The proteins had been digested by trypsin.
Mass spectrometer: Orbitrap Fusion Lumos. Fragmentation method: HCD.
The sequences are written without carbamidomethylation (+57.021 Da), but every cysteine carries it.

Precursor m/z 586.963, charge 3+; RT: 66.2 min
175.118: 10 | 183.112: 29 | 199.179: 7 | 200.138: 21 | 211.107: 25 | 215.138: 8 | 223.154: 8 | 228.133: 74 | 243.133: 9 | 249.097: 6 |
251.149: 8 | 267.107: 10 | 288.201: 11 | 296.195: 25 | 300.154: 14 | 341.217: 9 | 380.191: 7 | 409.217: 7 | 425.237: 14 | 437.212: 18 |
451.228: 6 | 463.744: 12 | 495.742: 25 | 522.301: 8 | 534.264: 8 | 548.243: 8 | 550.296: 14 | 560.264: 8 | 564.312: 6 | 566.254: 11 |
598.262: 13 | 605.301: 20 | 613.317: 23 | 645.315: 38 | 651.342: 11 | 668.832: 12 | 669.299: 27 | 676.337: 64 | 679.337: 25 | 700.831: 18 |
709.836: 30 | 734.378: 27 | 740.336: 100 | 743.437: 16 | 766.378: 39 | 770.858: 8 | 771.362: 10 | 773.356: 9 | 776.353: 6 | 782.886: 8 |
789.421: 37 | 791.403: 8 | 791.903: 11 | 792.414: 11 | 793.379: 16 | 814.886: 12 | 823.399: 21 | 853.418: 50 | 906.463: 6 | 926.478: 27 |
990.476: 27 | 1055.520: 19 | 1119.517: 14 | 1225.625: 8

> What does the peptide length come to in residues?
15 residues in total.

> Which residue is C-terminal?
Arginine, i.e. R.

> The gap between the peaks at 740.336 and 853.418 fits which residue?
It works out to 113.082, which fits leucine or isoleucine (L/I) (residue mass 113.084).

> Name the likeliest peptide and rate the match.
- LNLEGLEHIAAFM(+15.99)Q(+0.98)R - firm, 98%

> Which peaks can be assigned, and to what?
175.118 y1 +R | 598.262 y4 +FM(+15.99)Q(+0.98) | 669.299 y5 +A | 740.336 y6 +A | 853.418 y7 +I | 990.476 y8 +H | 495.742 y8++ | 1119.517 y9 +E | 560.264 y9++ | 645.315 y11++ +GL | 709.836 y12++ +E | 766.378 y13++ +L | 823.399 y14++ +N | 228.133 b2 +LN | 341.217 b3 +L | 906.463 b8 | 534.264 y4-CH4SO | 605.301 y5-CH4SO | 676.337 y6-CH4SO | 789.421 y7-CH4SO | 926.478 y8-CH4SO | 463.744 y8-CH4SO++ | 1055.520 y9-CH4SO | 1225.625 y11-CH4SO | 613.317 y11-CH4SO++ | 700.831 y12-H2O++ | 734.378 y13-CH4SO++ | 791.403 y14-CH4SO++ | 814.886 y14-NH3++ | 211.107 b2-NH3 | 200.138 a2 | 215.138 internal LE-CO | 223.154 internal HI-CO | 243.133 internal LE | 249.097 internal EH-H2O | 251.149 internal HI | 267.107 internal EH | 300.154 internal LEG | 380.191 internal LEH | 437.212 internal GLEH | 451.228 internal EHIA | 791.903 y14-CH4SO++ iso1

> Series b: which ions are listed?
b2, b3 and b8.

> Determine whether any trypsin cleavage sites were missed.
Missed cleavages: none.

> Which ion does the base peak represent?
m/z 740.336 = y6; the last 6 residues (AAFMQR), charge 1+.